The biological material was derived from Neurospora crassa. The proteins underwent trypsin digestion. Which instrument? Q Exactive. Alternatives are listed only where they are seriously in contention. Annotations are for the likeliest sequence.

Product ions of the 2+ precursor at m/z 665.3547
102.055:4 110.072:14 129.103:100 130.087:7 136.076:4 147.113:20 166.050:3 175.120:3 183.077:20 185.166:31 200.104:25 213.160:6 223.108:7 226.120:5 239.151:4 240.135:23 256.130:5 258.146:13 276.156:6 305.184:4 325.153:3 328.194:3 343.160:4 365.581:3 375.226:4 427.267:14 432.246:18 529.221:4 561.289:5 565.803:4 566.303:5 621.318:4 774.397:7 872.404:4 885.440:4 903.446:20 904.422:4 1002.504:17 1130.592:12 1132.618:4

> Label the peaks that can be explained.
y1 +K	147.113
y2 +E	276.156
y3 +V	375.226
y4 +G	432.246
y5 +E	561.289
y7 +NV	774.397
y8 +E	903.446
y9 +V	1002.504
y10 +K	1130.592
y10^2+	565.803
b2 +AQ	200.104
b3 +K	328.194
b4 +V	427.267
y1-18	129.103
y1-17	130.087
y2-18	258.146
y8-18	885.440
y11-17^2+	621.318
b2-17	183.077
int VEN-18	325.153
int VEN	343.160
imm. E	102.055
y10^2+ 13C	566.303

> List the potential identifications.
AQKVENVEGVEK - confident, 99%

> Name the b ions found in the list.
b2, b3 and b4.

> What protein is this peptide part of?
Large ribosomal subunit protein uL30m (mrpl33, Q1K8Y7), residues 108 to 119.